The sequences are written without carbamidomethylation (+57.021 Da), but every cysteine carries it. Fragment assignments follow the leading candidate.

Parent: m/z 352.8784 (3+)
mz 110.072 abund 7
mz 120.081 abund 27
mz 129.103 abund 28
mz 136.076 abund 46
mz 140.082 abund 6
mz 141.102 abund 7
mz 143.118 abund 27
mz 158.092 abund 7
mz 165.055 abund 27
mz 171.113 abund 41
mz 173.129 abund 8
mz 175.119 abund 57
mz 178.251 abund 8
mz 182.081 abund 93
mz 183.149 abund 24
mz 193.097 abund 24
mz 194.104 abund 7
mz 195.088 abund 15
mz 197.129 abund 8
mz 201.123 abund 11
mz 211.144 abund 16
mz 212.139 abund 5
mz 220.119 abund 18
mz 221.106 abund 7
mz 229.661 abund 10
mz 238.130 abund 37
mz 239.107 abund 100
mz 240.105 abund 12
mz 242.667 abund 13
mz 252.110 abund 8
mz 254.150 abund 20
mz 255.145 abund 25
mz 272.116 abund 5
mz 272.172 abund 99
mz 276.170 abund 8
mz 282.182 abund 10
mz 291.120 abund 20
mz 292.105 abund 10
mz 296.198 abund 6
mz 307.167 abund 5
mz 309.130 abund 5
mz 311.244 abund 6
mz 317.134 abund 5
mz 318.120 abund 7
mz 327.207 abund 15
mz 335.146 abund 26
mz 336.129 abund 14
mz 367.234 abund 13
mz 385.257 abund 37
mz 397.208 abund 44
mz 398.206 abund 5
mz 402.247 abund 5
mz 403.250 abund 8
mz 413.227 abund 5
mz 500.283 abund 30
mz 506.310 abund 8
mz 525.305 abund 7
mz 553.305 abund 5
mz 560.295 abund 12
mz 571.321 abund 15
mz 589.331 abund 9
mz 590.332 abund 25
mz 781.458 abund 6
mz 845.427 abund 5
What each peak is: 120.08 imm. F, 158.09 y_1-NH3+, 175.12 y_1+, 255.15 y_2-NH3+, 272.17 y_2+, 276.17 b_2+, 282.18 internal-PLA, 385.26 y_3+, 397.21 internal-PLAD, 500.28 y_4+, 553.31 y_5-H2O+, 571.32 y_5+, 781.46 y_7+
Proposed peptide: FKPLADIPR [almost certain]
Formula: C50H81N13O12; Monoisotopic mass: 1055.6128 Da; Matched intensity: 30%; Bond coverage: 6 of 8; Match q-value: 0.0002; Species: Moorella thermoacetica; Cleavage: one end was not made by the enzyme

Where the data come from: Sample source (organism): Moorella thermoacetica ATCC 39073. Conditions of this sample: strain: ATCC 39073. The digesting enzyme was trypsin. Mass spectrometer Orbitrap Fusion Lumos, fragmentation HCD.